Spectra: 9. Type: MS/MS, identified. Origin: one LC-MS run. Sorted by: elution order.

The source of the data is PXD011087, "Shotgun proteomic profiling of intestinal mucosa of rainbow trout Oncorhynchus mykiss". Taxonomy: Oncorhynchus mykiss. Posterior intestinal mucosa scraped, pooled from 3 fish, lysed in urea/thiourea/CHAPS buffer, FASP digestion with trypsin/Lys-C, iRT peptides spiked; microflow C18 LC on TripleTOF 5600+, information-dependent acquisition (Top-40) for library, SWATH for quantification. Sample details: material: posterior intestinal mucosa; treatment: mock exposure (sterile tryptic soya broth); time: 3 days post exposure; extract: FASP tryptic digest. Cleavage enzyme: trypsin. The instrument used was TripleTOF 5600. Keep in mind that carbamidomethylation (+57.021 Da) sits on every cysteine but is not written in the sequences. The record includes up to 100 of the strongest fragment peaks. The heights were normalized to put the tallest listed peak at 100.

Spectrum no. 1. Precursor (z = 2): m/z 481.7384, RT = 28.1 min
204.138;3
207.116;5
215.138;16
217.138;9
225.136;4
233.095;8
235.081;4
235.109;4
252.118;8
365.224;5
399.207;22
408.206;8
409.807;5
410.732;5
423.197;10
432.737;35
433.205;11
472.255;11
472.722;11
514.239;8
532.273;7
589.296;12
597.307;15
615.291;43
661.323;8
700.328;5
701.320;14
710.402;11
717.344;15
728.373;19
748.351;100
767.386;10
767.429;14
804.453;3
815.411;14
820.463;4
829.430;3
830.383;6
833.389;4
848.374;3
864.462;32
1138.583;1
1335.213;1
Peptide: FSITDHSR (99%)
Modifications: none | Monoisotopic mass: 961.4617 Da | Precursor error: +0.5 ppm | Measured neutral mass: 961.462 Da | Order not shown by the fragments: S7-R8
Annotated peaks: 207.116 = a2+, 235.109 = b2+, 399.207 = y3+, 408.206 = y7++, 514.239 = y4+, 615.291 = y5+, 701.320 = b6+, 728.373 = y6+, 815.411 = y7+

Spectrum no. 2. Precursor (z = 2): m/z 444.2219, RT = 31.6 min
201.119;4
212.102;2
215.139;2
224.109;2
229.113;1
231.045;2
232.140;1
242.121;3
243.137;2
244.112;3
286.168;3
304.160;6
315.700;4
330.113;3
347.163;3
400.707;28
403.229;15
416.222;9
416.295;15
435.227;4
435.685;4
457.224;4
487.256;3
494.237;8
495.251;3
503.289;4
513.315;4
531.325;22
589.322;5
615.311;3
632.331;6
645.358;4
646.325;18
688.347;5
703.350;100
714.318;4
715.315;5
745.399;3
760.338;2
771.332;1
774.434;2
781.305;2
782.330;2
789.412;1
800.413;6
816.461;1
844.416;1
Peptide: SPGGWVER (99%)
Modifications: none | Monoisotopic mass: 886.4297 Da | Precursor error: -0.5 ppm | Measured neutral mass: 886.429 Da | Order not shown by the fragments: G4-W5, E7-R8
Annotated peaks: 212.102 = PGG internal, 304.160 = y2+, 400.707 = y7++, 403.229 = y3+, 646.325 = y5+, 703.350 = y6+, 800.413 = y7+

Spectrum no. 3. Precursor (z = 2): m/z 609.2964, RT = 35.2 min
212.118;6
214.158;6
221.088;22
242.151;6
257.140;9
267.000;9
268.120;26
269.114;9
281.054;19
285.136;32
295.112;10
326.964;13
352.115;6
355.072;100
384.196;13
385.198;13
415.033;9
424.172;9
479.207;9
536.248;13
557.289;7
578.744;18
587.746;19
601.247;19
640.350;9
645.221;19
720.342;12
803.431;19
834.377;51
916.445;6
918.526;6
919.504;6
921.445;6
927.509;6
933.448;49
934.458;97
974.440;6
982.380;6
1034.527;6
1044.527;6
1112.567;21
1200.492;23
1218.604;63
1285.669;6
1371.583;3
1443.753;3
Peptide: FHVNLQCGSR (90%)
Modifications: only the fixed ones | Monoisotopic mass: 1216.5771 Da | Precursor error: +0.9 ppm | Measured neutral mass: 1216.578 Da | Order not shown by the fragments: F1-H2, L5-Q6, C7-R10
Annotated peaks: 257.140 = a2+, 285.136 = b2+, 384.196 = b3+, 479.207 = y4+, 720.342 = y6+, 834.377 = y7+, 916.445 = y8-NH3+, 933.448 = y8+

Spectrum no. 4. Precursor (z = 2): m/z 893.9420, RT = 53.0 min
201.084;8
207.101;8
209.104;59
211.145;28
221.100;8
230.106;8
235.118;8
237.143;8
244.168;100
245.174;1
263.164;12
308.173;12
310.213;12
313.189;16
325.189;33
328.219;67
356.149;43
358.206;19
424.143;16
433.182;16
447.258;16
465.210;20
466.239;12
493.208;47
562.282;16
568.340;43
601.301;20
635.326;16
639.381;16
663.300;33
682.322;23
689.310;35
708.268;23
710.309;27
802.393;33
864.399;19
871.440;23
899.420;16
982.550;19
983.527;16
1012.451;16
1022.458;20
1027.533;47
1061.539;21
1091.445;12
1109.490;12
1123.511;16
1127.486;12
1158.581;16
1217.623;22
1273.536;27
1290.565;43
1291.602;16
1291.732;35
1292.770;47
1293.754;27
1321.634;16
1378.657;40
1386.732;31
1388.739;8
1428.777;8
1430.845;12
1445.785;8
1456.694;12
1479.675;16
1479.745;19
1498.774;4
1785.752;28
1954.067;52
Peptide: AHVTGYMGPDQLDAALK (90%)
Modifications: none | Monoisotopic mass: 1785.8720 Da | Precursor error: -1.4 ppm | Measured neutral mass: 1785.869 Da | Order not shown by the fragments: A1-H2, G8-K17
Annotated peaks: 209.104 = b2+, 308.173 = b3+, 466.239 = b5+, 1027.533 = y10+, 1158.581 = y11+, 1321.634 = y12+, 1378.657 = y13+

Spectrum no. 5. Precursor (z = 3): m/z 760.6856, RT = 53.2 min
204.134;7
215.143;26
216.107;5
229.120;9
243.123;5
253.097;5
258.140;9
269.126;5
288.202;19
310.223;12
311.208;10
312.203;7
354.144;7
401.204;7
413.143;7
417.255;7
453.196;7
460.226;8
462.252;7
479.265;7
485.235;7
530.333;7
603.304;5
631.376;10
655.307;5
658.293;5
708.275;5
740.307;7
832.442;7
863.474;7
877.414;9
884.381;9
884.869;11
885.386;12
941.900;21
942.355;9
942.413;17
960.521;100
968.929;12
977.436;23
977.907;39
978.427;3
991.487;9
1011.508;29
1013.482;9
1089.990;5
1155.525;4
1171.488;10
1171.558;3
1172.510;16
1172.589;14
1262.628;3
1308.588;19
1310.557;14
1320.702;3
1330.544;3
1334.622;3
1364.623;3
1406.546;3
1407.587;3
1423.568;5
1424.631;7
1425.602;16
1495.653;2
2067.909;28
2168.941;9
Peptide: LTIADSQQDHCGCYTLELR (90%)
Modifications: only the fixed ones | Monoisotopic mass: 2279.0311 Da | Precursor error: +1.7 ppm | Measured neutral mass: 2279.035 Da | Order not shown by the fragments: L1-T2, I3-D9, H10-C11, G12-Y14, L18-R19
Annotated peaks: 215.143 = b2+, 288.202 = y2+, 417.255 = y3+, 530.333 = y4+, 631.376 = y5+, 1011.508 = y8+, 1308.588 = y10+

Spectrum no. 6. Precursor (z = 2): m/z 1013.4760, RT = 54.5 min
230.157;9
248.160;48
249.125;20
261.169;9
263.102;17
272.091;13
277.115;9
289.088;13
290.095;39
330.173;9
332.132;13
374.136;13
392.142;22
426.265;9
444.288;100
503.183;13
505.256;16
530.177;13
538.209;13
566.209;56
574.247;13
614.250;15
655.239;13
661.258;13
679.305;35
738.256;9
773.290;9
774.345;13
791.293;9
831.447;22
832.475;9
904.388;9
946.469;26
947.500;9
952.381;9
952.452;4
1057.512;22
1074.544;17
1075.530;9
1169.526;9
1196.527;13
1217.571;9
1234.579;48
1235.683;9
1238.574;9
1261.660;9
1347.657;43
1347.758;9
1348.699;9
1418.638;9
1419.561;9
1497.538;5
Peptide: SSDFELLCQDGTTQPVTK (99%)
Modifications: only the fixed ones | Monoisotopic mass: 2024.9361 Da | Precursor error: +0.7 ppm | Measured neutral mass: 2024.937 Da | Order not shown by the fragments: S1-D3, F4-E5, G11-Q14, P15-V16, T17-K18
Annotated peaks: 248.160 = y2+, 263.102 = DF internal, 272.091 = b3-H2O+, 290.095 = b3+, 374.136 = DFE-H2O internal, 392.142 = DFE internal, 426.265 = y4-H2O+, 444.288 = y4+, 566.209 = b5+, 679.305 = b6+, 831.447 = y8+, 946.469 = y9+, 1057.512 = y10-NH3+, 1074.544 = y10+, 1217.571 = y11-NH3+, 1234.579 = y11+, 1347.657 = y12+

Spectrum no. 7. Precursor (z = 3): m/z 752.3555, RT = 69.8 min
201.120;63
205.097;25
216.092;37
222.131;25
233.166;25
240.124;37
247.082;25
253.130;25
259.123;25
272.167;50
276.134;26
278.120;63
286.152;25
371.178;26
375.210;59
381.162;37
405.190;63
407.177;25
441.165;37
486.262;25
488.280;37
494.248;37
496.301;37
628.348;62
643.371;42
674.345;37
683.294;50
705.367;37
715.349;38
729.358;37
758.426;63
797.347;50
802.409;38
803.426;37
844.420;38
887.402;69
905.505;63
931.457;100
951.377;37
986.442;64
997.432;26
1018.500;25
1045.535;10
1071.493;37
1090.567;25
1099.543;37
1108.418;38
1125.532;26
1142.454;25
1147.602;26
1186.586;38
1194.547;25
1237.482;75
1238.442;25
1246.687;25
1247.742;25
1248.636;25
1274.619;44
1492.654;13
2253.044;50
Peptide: IGITNYDEYSLVHDMVEEK (90%)
Modifications: none | Monoisotopic mass: 2254.0464 Da | Precursor error: -0.8 ppm | Measured neutral mass: 2254.045 Da | Order not shown by the fragments: G2-Y6, D7-Y9, H13-V16, E17-K19
Annotated peaks: 405.190 = y3+, 486.262 = y4-H2O+, 797.347 = y13++, 887.402 = y7+, 986.442 = y8+, 1071.493 = y18++, 1099.543 = y9+, 1186.586 = y10+

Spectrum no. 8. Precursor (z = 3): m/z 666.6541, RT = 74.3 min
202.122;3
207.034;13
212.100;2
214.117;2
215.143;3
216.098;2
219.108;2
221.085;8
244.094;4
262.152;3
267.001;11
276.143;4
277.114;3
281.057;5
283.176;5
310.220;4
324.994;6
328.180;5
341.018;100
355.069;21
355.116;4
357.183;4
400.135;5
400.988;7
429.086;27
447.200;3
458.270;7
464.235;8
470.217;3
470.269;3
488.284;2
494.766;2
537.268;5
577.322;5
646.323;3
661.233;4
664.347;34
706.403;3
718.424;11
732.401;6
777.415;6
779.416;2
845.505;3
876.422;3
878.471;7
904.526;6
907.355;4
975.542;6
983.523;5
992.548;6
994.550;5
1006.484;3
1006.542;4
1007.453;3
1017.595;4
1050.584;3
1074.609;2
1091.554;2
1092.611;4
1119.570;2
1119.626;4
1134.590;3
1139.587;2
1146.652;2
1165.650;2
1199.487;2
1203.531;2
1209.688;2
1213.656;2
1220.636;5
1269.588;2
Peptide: EDCQQFVVNTLSLAMSR (99%)
Modifications: only the fixed ones | Monoisotopic mass: 1996.9346 Da | Precursor error: +2.9 ppm | Measured neutral mass: 1996.940 Da | Order not shown by the fragments: E1-Q5, F6-V7, V8-N9, A14-M15, S16-R17
Annotated peaks: 262.152 = y2+, 447.200 = y4-NH3+, 464.235 = y4+, 577.322 = y5+, 646.323 = y6-H2O+, 661.233 = b5+, 664.347 = y6+, 777.415 = y7+, 878.471 = y8+, 907.355 = b7+, 1203.531 = b10-H2O+

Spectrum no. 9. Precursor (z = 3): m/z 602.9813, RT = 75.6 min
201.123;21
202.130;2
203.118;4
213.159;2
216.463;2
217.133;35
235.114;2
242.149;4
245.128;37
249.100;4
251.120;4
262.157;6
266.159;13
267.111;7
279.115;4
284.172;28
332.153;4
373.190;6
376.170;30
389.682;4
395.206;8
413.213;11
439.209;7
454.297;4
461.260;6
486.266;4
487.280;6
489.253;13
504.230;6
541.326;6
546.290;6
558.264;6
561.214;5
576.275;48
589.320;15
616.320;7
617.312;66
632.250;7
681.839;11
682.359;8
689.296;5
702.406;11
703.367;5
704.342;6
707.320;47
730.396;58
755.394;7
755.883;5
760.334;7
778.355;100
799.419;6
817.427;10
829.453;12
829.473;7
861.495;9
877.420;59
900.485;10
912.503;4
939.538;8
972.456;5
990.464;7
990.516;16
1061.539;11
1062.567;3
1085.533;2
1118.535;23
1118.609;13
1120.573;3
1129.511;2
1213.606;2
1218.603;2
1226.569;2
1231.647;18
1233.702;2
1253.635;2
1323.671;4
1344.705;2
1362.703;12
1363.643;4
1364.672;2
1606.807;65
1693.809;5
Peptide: LSPFMLGALVAMYEHK (99%)
Modifications: none | Monoisotopic mass: 1805.9208 Da | Precursor error: +0.7 ppm | Taxon: Oncorhynchus mykiss | Measured neutral mass: 1805.922 Da | Order not shown by the fragments: L1-S2, L6-G7, H15-K16
Annotated peaks: 201.123 = b2+, 213.159 = LV internal, 217.133 = PF-CO internal, 242.149 = LGA internal, 245.128 = PF internal, 249.100 = EH-H2O internal, 251.120 = FM-CO internal, 266.159 = y2-H2O+, 267.111 = EH internal, 279.115 = FM internal, 284.172 = y2+, 373.190 = MLGA internal, 376.170 = PFM internal, 389.682 = y6++, 395.206 = y3-H2O+, 413.213 = y3+, 439.209 = y7++, 489.253 = PFML internal, 558.264 = b5-H2O+, 561.214 = MYEH internal, 576.275 = b5+, 616.320 = y11++, 617.312 = PFMLGA internal, 681.839 = y12++, 689.296 = y5-H2O+, 707.320 = y5+, 755.394 = y13++, 760.334 = y6-H2O+, 778.355 = y6+, 799.419 = b8-H2O+, 817.427 = b8+, 877.420 = y7+, 912.503 = b9-H2O+, 990.516 = y8+, 1061.539 = y9+, 1231.647 = b12+, 1344.705 = y12-H2O+, 1362.703 = y12+, 1606.807 = y14+